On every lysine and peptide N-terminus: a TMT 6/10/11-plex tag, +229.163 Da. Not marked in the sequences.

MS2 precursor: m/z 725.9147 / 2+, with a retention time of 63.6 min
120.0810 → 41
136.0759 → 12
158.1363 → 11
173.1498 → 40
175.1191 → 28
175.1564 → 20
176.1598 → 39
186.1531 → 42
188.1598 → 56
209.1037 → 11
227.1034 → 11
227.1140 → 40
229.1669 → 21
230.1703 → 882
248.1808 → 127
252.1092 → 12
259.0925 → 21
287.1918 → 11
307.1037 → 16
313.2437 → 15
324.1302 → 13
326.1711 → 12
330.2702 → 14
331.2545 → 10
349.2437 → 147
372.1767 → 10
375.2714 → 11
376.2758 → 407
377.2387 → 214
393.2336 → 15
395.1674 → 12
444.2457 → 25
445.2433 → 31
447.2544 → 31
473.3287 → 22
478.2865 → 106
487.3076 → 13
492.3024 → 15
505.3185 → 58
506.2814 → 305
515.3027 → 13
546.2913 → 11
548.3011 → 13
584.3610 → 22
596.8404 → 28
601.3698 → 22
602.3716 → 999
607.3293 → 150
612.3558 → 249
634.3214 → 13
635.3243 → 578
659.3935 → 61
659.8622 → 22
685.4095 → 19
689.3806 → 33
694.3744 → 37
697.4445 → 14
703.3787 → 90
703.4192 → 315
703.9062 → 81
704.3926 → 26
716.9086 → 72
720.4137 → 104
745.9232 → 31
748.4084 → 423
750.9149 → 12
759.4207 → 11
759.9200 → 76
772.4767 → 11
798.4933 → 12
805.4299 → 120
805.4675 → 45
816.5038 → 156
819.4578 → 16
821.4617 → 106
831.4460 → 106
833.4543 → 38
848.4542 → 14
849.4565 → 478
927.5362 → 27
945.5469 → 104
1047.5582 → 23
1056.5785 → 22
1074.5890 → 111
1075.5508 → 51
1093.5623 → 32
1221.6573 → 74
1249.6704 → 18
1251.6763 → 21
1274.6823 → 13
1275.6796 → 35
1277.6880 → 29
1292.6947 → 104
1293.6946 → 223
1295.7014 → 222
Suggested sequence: FEELTPEK
Confidence in the match: 0.99
PTMs: only the fixed ones
Theoretical neutral mass: 1449.8121 Da
Matched intensity: 70%
Observed mass: 1449.815 Da
Fragment matches: [(376.2758, "y1"), (505.3185, "y2"), (602.3716, "y3"), (703.4192, "y4"), (816.5038, "y5"), (945.5469, "y6"), (1074.5890, "y7"), (377.2387, "b1"), (506.2814, "b2"), (635.3243, "b3"), (748.4084, "b4"), (849.4565, "b5"), (1075.5508, "b7"), (487.3076, "y2-H2O"), (584.3610, "y3-H2O"), (685.4095, "y4-H2O"), (798.4933, "y5-H2O"), (927.5362, "y6-H2O"), (1056.5785, "y7-H2O"), (831.4460, "b5-H2O"), (349.2437, "a1"), (478.2865, "a2"), (607.3293, "a3"), (720.4137, "a4"), (821.4617, "a5"), (1047.5582, "a7"), (716.9086, "precursor-H2O²⁺"), (227.1034, "internal-PE"), (259.0925, "internal-EE"), (372.1767, "internal-EEL"), (120.0810, "imm. F"), (230.1703, "whole tag")]

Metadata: The biological source of the sample is Drosophila melanogaster. Sample conditions: run type: fraction series; strain: w1118; material: thorax (skeletal muscle), male; mixed conditions: age 1 week and 8 weeks; fraction: 13. The digesting enzyme was trypsin. Which instrument and fragmentation? Orbitrap Fusion and HCD.